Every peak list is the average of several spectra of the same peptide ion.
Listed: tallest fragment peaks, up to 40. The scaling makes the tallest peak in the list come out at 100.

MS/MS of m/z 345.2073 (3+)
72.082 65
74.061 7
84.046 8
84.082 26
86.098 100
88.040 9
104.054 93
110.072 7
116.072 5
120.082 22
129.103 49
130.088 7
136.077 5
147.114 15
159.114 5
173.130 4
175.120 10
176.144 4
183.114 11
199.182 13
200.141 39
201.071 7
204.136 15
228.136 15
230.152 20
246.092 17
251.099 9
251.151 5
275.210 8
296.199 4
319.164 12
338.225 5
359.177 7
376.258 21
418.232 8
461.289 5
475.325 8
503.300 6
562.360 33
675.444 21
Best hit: MNLLSVTKK (0.99)
Modifications: none | Theoretical neutral mass: 1032.6002 Da | Residues the ladder does not order: M1-N2
Fragment assignments:
86.098	immonium L/I
104.054	immonium M
72.082	immonium V
129.103	y1-18
200.141	NL-28 internal
562.360	y5
84.082	immonium K-17
675.444	y6
376.258	y3
230.152	TK internal
246.092	b2
228.136	NL internal
147.114	y1
275.210	y2
475.325	y4
359.177	b3
130.088	y1-17
74.061	y1^2
338.225	y6^2

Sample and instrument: Taxon: Escherichia coli. Tandem mass spectra were obtained by HCD.